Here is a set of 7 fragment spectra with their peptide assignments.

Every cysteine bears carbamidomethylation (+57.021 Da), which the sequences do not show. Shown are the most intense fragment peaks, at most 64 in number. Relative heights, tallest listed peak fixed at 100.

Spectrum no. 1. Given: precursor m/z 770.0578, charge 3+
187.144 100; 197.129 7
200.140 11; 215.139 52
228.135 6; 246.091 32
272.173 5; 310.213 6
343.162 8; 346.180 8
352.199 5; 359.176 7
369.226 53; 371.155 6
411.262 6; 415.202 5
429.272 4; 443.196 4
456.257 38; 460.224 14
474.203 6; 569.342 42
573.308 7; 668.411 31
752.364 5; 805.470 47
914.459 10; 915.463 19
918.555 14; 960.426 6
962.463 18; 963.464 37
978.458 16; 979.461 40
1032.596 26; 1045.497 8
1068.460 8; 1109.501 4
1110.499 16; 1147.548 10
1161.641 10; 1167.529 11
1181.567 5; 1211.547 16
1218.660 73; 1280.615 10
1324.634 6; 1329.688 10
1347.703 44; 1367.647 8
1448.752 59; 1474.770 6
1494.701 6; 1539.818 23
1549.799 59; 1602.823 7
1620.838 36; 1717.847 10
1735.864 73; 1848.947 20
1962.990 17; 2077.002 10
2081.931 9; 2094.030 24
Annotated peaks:
272.173 y2 +PR
369.226 y3 +P
456.257 y4 +S
569.342 y5 +L
668.411 y6 +V
805.470 y7 +H
918.555 y8 +L
1032.596 y9 +N
1161.641 y10 +E
1218.660 y11 +G
1347.703 y12 +E
1448.752 y13 +T
1549.799 y14 +T
1620.838 y15 +A
1735.864 y16 +D
1848.947 y17 +I
1962.990 y18 +N
2094.030 y19 +M
215.139 b2 +TI
346.180 b3 +M
460.224 b4 +N
573.308 b5 +I
352.199 y3-NH3
1329.688 y12-H2O
1602.823 y15-H2O
1717.847 y16-H2O
2077.002 y19-NH3
197.129 b2-H2O
443.196 b4-NH3
187.144 a2
200.140 internal-NI-CO
228.135 internal-NI
246.091 internal-MN
343.162 internal-NID
359.176 internal-IMN
474.203 internal-MNID
Peptide: TIMNIDATTEGENLHVLSPPR - almost certain
Explained intensity: 75%

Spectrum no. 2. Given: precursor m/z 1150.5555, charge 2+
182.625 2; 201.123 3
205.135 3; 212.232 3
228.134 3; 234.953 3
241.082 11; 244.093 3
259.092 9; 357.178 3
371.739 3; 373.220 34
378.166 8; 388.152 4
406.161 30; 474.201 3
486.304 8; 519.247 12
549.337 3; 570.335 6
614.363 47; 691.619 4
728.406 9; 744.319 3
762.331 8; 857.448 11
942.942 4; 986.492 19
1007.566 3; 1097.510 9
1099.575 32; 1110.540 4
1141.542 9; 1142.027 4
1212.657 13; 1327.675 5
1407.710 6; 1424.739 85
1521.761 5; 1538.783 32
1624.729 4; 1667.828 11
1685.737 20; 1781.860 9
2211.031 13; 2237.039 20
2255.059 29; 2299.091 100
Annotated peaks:
373.220 y3 +PTR
486.304 y4 +L
614.363 y5 +Q
728.406 y6 +N
857.448 y7 +E
986.492 y8 +E
1099.575 y9 +L
1212.657 y10 +I
1327.675 y11 +D
1424.739 y12 +P
1538.783 y13 +N
1667.828 y14 +E
1781.860 y15 +N
259.092 b2 +(ac)-SE
406.161 b3 +F
519.247 b4 +L
762.331 b6 +NE
1407.710 y12-NH3
1521.761 y13-NH3
241.082 b2-H2O
388.152 b3-H2O
744.319 b6-H2O
378.166 a3
1141.542 precursor-H2O 2+
228.134 internal-LN
244.093 internal-NE
357.178 internal-LNE
Peptide: (ac)-SEFLNENPDILEENQLPTR - almost certain
Explained intensity: 64%

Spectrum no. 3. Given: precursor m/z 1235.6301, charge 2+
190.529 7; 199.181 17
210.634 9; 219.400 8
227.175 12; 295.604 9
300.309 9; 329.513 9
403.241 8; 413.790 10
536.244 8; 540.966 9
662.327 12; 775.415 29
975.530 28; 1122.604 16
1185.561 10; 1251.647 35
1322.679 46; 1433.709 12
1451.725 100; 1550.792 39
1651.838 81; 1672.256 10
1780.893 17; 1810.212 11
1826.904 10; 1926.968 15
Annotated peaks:
662.327 y5
775.415 y6 +L
975.530 y8 +TV
1122.604 y9 +F
1251.647 y10 +E
1322.679 y11 +A
1451.725 y12 +E
1550.792 y13 +V
1651.838 y14 +T
1926.968 y16 +FQ
227.175 b2 +LI
1433.709 y12-H2O
199.181 a2
Peptide: LIESTFQTVEAEFTVLMENIR - almost certain
Explained intensity: 75%

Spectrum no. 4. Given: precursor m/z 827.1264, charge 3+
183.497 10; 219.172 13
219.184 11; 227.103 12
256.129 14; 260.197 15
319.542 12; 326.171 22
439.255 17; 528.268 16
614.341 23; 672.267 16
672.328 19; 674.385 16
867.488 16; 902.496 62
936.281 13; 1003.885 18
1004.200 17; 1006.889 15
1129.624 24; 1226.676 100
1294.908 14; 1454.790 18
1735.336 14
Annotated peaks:
260.197 y2 +IK
674.385 y6
902.496 y8 +DL
1129.624 y10 +NI
1226.676 y11 +P
1454.790 y13 +DL
256.129 b3-H2O
227.103 internal-PE
326.171 internal-VPE
439.255 internal-PEVI
Peptide: SSVPEVISLLDLPNIDLNNSVIK - highly likely
Explained intensity: 57%

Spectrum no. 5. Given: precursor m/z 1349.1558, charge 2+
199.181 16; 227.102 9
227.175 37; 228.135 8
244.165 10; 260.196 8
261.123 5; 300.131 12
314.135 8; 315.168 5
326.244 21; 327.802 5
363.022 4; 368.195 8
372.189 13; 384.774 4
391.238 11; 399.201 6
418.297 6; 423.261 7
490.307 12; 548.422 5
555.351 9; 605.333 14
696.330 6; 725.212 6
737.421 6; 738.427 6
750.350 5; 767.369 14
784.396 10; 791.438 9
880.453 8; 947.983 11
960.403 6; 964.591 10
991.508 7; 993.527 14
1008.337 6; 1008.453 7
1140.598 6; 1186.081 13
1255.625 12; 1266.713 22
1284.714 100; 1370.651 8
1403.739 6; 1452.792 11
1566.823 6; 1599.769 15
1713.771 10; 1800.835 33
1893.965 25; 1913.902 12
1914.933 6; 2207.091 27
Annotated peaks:
260.196 y2 +LK
391.238 y3 +M
490.307 y4 +V
605.333 y5 +D
791.438 y7 +SV
993.527 y9 +TT
1140.598 y10 +F
1255.625 y11 +D
1370.651 y12 +D
1599.769 y14 +TQ
1800.835 y16 +SN
1913.902 y17 +I
228.135 b2 +IN
315.168 b3 +S
784.396 b8
368.195 b4-H2O
696.330 b7-NH3
767.369 b8-NH3
880.453 b9-NH3
300.131 internal-NNA
372.189 internal-NSAV
399.201 internal-AVNN
Peptide: INSAVNNAISNTQDDFTTSVDVMLK - almost certain
Explained intensity: 36%

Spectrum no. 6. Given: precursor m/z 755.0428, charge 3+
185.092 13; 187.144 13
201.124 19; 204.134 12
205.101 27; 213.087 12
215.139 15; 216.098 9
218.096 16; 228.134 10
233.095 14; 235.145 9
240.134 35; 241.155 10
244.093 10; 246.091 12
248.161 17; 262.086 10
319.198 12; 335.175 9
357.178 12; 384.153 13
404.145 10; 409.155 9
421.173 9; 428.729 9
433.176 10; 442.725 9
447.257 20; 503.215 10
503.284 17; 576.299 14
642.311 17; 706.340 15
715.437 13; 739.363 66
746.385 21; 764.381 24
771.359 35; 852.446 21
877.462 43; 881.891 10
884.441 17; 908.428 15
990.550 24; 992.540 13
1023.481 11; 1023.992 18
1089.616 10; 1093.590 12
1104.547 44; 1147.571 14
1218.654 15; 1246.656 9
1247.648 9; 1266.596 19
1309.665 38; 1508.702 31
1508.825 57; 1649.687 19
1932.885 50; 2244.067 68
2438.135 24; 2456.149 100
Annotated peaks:
576.299 y5
739.363 y6 +Y
852.446 y7 +I
1266.596 y12
771.359 b6
884.441 b7 +I
442.725 b7 2+
642.311 b12 2+
706.340 b13 2+ +Q
235.145 a2
Peptide: YVHYHAILGGGDQIYSDNIK - highly likely
Explained intensity: 17%

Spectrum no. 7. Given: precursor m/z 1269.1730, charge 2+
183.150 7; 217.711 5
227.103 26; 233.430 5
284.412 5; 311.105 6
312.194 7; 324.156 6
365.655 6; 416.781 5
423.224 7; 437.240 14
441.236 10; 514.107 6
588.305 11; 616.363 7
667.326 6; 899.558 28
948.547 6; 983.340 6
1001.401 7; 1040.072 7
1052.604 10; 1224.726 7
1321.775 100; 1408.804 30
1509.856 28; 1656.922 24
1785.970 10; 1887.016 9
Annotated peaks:
616.363 y5
899.558 y8 +GLL
1224.726 y11 +PLD
1321.775 y12 +P
1408.804 y13 +S
1509.856 y14 +T
1656.922 y15 +F
1785.970 y16 +E
1887.016 y17 +T
1040.072 y19-H2O 2+
227.103 internal-PE
312.194 internal-PIT
324.156 internal-PEP
423.224 internal-VPEP
437.240 internal-PEPI
441.236 internal-EPIT
588.305 internal-PITEF
667.326 internal-PEPITE
Peptide: DVPEPITEFTSPPLDGLLLENIK - highly likely
Explained intensity: 82%

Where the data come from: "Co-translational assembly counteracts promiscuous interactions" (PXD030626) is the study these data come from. The sample was taken from Saccharomyces cerevisiae. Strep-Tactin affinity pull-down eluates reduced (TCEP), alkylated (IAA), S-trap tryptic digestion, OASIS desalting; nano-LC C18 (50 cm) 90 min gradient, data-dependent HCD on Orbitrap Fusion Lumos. The protein sample was treated with trypsin for digestion. Data were collected on Orbitrap Fusion Lumos. Charge deconvolution was applied to those fragments whose charge was readable.